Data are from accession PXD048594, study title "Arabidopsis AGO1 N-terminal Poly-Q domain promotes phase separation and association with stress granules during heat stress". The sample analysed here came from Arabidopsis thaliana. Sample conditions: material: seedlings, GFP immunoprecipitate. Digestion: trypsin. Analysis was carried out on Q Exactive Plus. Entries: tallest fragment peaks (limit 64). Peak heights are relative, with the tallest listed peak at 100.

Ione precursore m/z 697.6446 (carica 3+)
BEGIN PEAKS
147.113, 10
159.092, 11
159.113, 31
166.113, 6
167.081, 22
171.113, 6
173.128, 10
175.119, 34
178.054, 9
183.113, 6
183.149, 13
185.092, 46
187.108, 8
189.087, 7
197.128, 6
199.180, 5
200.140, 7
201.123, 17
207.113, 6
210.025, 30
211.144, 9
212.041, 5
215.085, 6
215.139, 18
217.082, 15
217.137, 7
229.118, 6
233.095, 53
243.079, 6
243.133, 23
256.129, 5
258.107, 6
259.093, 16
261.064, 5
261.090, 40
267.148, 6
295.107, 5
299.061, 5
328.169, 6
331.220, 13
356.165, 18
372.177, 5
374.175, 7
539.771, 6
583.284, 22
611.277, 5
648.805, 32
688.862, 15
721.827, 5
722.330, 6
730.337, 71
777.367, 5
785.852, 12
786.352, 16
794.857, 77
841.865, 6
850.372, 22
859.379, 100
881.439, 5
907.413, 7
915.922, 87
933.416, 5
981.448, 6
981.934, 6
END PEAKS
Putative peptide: EMLEEYMSKMEETERR
Chance of being right: 99%
Modified residues: none | Chemical formula: C85H139N23O32S3 | Mass error: +0.1 ppm | Bonds covered: 10 of 15 | Observed mass: 2089.912 Da | Order taken from the database: K9-E14
Fragment assignments:
* 175.119 = y1
* 331.220 = y2
* 166.113 = y2++
* 539.771 = y8++
* 583.284 = y9++
* 648.805 = y10++
* 730.337 = y11++
* 794.857 = y12++
* 859.379 = y13++
* 915.922 = y14++
* 981.448 = y15++
* 261.090 = b2
* 374.175 = b3
* 933.416 = y7-NH3
* 721.827 = y11-NH3++
* 785.852 = y12-H2O++
* 786.352 = y12-NH3++
* 850.372 = y13-H2O++
* 907.413 = y14-NH3++
* 243.079 = b2-H2O
* 356.165 = b3-H2O
* 233.095 = a2
* 215.139 = LE-CO internal
* 243.133 = LE internal
* 259.093 = EE internal
* 372.177 = LEE internal
* 722.330 = y11-NH3++ isotope